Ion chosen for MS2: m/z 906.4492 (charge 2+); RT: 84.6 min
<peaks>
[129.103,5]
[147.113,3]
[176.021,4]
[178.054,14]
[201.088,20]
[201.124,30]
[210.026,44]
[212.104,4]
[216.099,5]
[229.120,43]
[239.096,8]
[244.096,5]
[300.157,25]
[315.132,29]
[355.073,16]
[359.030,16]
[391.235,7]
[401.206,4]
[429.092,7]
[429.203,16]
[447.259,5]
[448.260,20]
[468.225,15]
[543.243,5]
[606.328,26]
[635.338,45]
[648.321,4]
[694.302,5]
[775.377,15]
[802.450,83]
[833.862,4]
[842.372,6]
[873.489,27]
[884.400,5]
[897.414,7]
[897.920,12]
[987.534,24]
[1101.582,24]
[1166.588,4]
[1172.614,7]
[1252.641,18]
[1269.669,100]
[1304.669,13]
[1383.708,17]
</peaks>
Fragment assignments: y1 147.113 | y3 391.235 | y4 448.260 | y6 606.328 | y8 802.450 | y9 873.489 | y10 987.534 | y11 1101.582 | y12 1172.614 | y13 1269.669 | y13(2+) 635.338 | y14 1383.708 | b2 229.120 | b3 300.157 | b4 429.203 | b5 543.243 | y1-18 129.103 | y13-17 1252.641 | b7-17 694.302 | a2 201.124 | a4 401.206 | internal-AE 201.088 | internal-NP 212.104 | internal-GTG 216.099 | internal-EN 244.096 | internal-AEN 315.132 | internal-PANNA 468.225
Sequence: DIAENPANNAPVGTGPFK [99%]
PTMs: none; Molecular formula: C79H122N22O27; Theoretical neutral mass: 1810.8850 Da; Backbone bonds with an ion: 13 of 17; Residues whose order the peaks leave open: D1-I2, P11-V12, G13-T14, P16-F17

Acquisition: Digestion: trypsin. Note that the instrument was Q Exactive.